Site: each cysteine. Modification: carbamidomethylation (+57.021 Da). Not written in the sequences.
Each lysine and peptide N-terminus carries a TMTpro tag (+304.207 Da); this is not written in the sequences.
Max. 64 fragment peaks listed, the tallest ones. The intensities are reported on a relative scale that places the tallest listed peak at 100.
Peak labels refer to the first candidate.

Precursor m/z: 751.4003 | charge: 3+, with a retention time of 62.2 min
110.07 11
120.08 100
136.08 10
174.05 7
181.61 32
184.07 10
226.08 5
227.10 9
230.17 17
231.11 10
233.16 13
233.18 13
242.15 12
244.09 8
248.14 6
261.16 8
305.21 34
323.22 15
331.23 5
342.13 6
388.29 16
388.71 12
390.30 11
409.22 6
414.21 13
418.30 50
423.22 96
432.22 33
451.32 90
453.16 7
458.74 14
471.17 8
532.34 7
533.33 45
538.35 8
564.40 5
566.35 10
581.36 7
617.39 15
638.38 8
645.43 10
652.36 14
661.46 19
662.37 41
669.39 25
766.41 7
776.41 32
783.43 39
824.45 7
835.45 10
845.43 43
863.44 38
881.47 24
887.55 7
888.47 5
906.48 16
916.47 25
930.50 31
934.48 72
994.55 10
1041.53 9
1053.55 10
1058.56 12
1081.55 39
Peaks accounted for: y1 +K = 451.32; y2 +W(diox) = 669.39; y3 +N = 783.43; y4 +F = 930.50; y5 +Q = 1058.56; b1 +L = 418.30; b2 +D = 533.33; b3 +E = 662.37; b4 +N = 776.41; b5 +S = 863.44; b6 +A = 934.48; b7 +F = 1081.55; y2-17 = 652.36; y3-17 = 766.41; y5-17 = 1041.53; b5-18 = 845.43; b6-18 = 916.47; a1 = 390.30; a5 = 835.45; a6 = 906.48; a7 = 1053.55; int(EN-18) = 226.08; int(FL-28) = 233.16; int(LQ) = 242.15; int(EN) = 244.09; int(FL) = 261.16; imm(F) = 120.08; whole tag = 305.21
Putative IDs:
- LDENSAFLQFNW(diox)K (0.90)
Theoretical neutral mass: 2251.1770 Da
Bonds covered: 12 of 12
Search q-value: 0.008
Observed mass: 2251.179 Da
Stretches of unproven order: none

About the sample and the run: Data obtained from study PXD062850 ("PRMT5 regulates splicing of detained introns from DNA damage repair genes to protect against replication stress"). Sample: Homo sapiens. Urea lysis, reduction and alkylation, chloroform-methanol precipitation, LysC/trypsin digestion, TMT labelling, basic pH reversed-phase fractionation (96 concatenated to 24, 12 analysed), LC-MS/MS on Orbitrap Eclipse. Experimental condition: material: Merkel cell carcinoma cells. The sample was digested using trypsin. Setup: Orbitrap Eclipse, HCD.